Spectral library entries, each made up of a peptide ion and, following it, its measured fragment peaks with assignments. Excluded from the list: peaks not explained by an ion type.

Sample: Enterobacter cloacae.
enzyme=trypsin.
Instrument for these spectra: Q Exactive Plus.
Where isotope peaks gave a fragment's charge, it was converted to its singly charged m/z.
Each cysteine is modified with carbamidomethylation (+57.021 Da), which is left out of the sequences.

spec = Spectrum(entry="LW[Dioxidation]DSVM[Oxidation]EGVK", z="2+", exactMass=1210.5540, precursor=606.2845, m_z=[84.045, 84.082, 86.097, 102.056, 104.053, 129.103, 130.087, 147.113, 159.092, 303.203, 304.168, 332.161, 334.105, 432.250, 447.190, 515.285, 579.281, 678.352, 701.384, 765.382, 816.412, 862.391, 880.410, 1034.479, 1081.454, 1098.475], ab=[5, 9, 100, 2, 5, 12, 8, 18, 4, 10, 4, 10, 3, 7, 3, 6, 12, 6, 8, 15, 35, 4, 46, 10, 3, 12], label=["E-H2O immonium", "K-NH3 immonium", "L/I immonium", "E immonium", "M immonium", "y1-H2O", "y1-NH3", "y1", "W immonium", "y3", "a2", "b2", "int(W[Dioxidation]D)", "y4", "b3", "y5-CH4SO", "y5", "y6", "y7-CH4SO", "y7", "y8-CH4SO", "y8-H2O", "y8", "y9-CH4SO", "y9-NH3", "y9"])
Certainty: 0.90